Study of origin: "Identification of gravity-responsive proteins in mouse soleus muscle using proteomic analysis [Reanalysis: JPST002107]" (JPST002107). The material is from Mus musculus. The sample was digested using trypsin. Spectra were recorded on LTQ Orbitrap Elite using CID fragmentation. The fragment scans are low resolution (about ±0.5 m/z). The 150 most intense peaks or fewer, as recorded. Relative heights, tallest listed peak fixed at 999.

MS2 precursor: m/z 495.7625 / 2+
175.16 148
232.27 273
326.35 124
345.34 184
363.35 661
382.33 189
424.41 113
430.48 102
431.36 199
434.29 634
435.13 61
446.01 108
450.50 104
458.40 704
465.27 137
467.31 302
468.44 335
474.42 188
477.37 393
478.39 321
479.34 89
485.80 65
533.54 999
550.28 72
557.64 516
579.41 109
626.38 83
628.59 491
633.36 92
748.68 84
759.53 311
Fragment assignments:
175.16	y1 +R
232.27	y2 +G
363.35	y3 +M
434.29	y4 +A
533.54	y5 +V
446.01	y8^2 +PFL
345.34	b3 +(carb)-GPF
458.40	b4 +L
557.64	b5 +V
628.59	b6 +A
759.53	b7 +M
435.13	y4 M+1
Ranking:
* (carb)-GPFLVAMGR (prob. 0.90)
Modified residues: carbamylation on the N-terminus | Explained intensity: 62% | Cleavages seen: 7 of 8 | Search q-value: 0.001 | From protein: LIM domain-binding protein 3 (Ldb3, Q9JKS4) | Residues: 556-564 | Taxon: Mus musculus | Order not shown by the fragments: P2-F3